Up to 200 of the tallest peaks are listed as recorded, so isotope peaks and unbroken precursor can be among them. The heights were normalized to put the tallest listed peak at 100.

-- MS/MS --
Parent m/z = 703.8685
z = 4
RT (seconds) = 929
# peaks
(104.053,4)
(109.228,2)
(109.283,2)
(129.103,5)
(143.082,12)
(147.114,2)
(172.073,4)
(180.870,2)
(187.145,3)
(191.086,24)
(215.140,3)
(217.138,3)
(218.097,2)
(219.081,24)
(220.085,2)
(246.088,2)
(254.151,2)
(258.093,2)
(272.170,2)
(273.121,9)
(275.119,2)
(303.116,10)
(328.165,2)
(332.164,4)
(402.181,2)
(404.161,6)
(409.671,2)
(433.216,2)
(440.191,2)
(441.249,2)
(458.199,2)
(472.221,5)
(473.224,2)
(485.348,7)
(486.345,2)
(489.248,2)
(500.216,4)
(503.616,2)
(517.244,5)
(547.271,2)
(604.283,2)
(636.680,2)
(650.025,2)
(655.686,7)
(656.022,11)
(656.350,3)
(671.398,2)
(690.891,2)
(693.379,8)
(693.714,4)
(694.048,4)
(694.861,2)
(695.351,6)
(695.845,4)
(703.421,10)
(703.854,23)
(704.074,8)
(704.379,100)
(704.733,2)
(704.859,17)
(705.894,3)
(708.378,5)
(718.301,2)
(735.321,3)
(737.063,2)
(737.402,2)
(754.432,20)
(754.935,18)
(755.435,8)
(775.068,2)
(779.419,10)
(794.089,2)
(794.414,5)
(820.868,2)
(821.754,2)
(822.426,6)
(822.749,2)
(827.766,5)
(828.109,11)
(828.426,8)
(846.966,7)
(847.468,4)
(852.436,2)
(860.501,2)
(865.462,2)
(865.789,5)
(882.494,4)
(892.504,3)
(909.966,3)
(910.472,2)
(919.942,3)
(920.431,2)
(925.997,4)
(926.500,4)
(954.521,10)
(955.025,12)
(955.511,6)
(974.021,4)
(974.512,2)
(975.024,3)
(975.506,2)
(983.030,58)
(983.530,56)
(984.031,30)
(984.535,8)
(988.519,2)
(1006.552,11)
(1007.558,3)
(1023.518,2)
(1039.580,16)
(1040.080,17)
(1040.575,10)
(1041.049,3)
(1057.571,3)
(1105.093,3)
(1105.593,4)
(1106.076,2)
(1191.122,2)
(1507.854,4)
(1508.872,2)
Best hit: SMITGNMIGGSAGQPPKKDEAAGEPLKK [very high]
Share of listed intensity explained: 59%
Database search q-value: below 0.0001
Precursor neutral mass: 2811.445 Da
Residues the ladder does not order: S1-M2, G13-Q14, P16-K18, D19-A22, G23-E24, P25-K27
Peak assignments:
983.03 → y20++
983.53 → y20++ isotope
984.03 → y20++ 2nd isotope
219.08 → b2
191.09 → a2
754.43 → y14++
754.94 → y14++ isotope
1040.08 → y21++ isotope
1039.58 → y21++
143.08 → AA internal
955.03 → y19++ isotope
656.02 → y20+++ isotope
954.52 → y19++
1040.58 → y21++ 2nd isotope
273.12 → TGN internal
984.54 → y20++ 3rd isotope
693.38 → y21+++
755.44 → y14++ 2nd isotope
485.35 → y4
846.97 → y16++
655.69 → y20+++
404.16 → TGNM internal
129.10 → y1-H2O
472.22 → b5-H2O
865.79 → y26+++ isotope
827.77 → y25+++
882.49 → y17++
974.02 → y20-H2O++
1507.85 → y14
1105.59 → y22++ isotope
847.47 → y16++ isotope
332.16 → b3
926.00 → y18++
104.05 → Imm-M
926.50 → y18++ isotope
694.05 → y21+++ 2nd isotope
693.71 → y21+++ isotope
215.14 → IT internal
735.32 → b7
1105.09 → y22++
656.35 → y20+++ 2nd isotope
187.15 → IT-CO internal
705.89 → y13++
1057.57 → y10
737.40 → y22+++ isotope
147.11 → y1
718.30 → b7-NH3
737.06 → y22+++
865.46 → y26+++
433.22 → b4
604.28 → b6
671.40 → y6
473.22 → b5-H2O isotope
794.09 → y24+++
220.09 → b2 isotope
775.07 → y23+++
636.68 → y19+++
Likely also present: GNMVNLAGYRGQK, charge 2, m/z 704.37; its peaks: b2 172.07, b3 303.12, b4 402.18, y6 708.38, y7 779.42, y8 892.50, b9 920.43, y9 1006.55

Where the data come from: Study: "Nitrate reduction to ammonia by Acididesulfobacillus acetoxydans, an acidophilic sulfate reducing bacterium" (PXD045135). The sample was prepared from Acididesulfobacillus acetoxydans. Sample details: strain: DSM 29876; material: cells; medium: anoxic basal medium with glycerol and yeast extract; time: mid-exponential phase; treatment: nitrate as electron acceptor (20 mM nitrate). The protease here was trypsin. Instrument = Orbitrap Exploris 480; fragmentation = HCD.